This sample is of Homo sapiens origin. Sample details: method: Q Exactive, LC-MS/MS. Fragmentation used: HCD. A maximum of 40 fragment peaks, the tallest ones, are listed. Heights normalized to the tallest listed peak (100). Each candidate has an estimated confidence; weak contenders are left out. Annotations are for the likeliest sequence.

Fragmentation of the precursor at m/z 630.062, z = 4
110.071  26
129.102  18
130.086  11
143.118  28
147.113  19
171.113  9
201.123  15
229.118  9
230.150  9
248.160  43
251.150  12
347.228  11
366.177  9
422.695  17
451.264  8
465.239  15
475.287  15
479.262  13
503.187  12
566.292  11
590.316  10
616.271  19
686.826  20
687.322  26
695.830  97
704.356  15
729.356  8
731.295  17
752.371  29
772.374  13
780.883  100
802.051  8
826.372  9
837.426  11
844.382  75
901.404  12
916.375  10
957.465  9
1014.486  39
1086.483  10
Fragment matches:
y1 +K	147.113
y2 +T	248.160
y3 +V	347.228
y4 +Q	475.287
y5 +D	590.316
y6 +N	704.356
y12^2	695.830
y13^2 +I	752.371
y14^2 +G	780.883
y15^2 +L	837.426
y21^3	802.051
b2 +LD	229.118
b4 +LH	479.262
b5 +S	566.292
b6 +Y	729.356
b7 +D	844.382
b7^2	422.695
b8 +L	957.465
b9 +G	1014.486
y1-H2O	129.102
y1-NH3	130.086
y2-H2O	230.150
y12-H2O^2	686.826
y14-NH3^2	772.374
b7-H2O	826.372
a2	201.123
a4	451.264
internal LG-CO	143.118
internal LG	171.113
internal LH	251.150
internal DLH	366.177
internal HSYD	503.187
immonium H	110.071
y12-H2O^2 M+1	687.322
Candidate peptides:
* LDLHSYDLGIENRDATNDQVTK, probability 0.99
Modifications: none | Theoretical neutral mass: 2516.2143 Da | Share of listed intensity explained: 90% | Cleavages seen: 15 of 21 | Taxon: Homo sapiens | Neutral mass: 2516.219 Da | Residues whose order the peaks leave open: L3-H4, E11-T16